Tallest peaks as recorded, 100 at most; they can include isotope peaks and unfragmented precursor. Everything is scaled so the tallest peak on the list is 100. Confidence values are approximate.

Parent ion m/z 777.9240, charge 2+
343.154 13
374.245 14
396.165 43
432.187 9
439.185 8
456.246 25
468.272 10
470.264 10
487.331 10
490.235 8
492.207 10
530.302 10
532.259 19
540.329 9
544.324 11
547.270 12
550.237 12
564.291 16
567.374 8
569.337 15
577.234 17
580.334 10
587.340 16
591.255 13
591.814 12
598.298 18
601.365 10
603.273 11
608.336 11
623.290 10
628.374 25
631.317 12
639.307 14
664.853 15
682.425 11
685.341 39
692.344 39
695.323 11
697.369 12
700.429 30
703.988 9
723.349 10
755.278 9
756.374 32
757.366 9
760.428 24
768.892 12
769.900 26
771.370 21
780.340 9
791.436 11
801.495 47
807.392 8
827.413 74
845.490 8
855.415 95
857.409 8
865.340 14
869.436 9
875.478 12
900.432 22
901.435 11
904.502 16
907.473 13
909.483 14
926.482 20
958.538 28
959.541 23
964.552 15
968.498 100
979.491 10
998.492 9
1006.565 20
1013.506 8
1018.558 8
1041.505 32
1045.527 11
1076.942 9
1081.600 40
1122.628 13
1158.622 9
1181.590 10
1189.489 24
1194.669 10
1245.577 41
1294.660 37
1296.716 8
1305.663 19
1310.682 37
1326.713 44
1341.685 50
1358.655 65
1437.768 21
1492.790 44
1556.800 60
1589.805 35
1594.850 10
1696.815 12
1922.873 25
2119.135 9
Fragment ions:
564.291,y(4)
692.344,y(5) +Q
855.415,y(6) +Y
968.498,y(7) +L
1081.600,y(8) +L
1194.669,y(9) +L
587.340,b(6)
700.429,b(7) +L
547.270,y(4)-NH3
904.502,y(7)-CH4SO
456.246,b(5)-H2O
569.337,b(6)-H2O
682.425,b(7)-H2O
845.490,b(8)-H2O
Top hit: TASTLLLYQELM[Oxidation]R, probable, 90%
Modifications: oxidation on M12
Precursor error: +13.6 ppm
Matched intensity: 21%
Backbone bonds with an ion: 6 of 12
Protein: Serine/threonine-protein kinase TBK1 (Tbk1, Q9WUN2)
Location: 428-440
Species: Mus musculus
Measured neutral mass: 1553.833 Da
Order not fixed by the main ion series: T1-T4, E10-R13

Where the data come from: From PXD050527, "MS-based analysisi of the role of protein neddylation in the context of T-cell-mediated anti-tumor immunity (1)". Organism of origin: Mus musculus. The study asks how protein neddylation (NEDD8 conjugation, dependent on NAE1) shapes CD8+ T-cell anti-tumor function. Proteomes of activated NAE1-knockout CD8+ T cells and of CD8+ T cells treated with the neddylation inhibitor MLN4924 were compared with controls, and NEDD8 interactors were examined. Sample conditions: extract: SDS-PAGE lane, in-gel tryptic digest. Protease for the digest: trypsin. Tandem mass spectra were obtained on timsTOF Pro.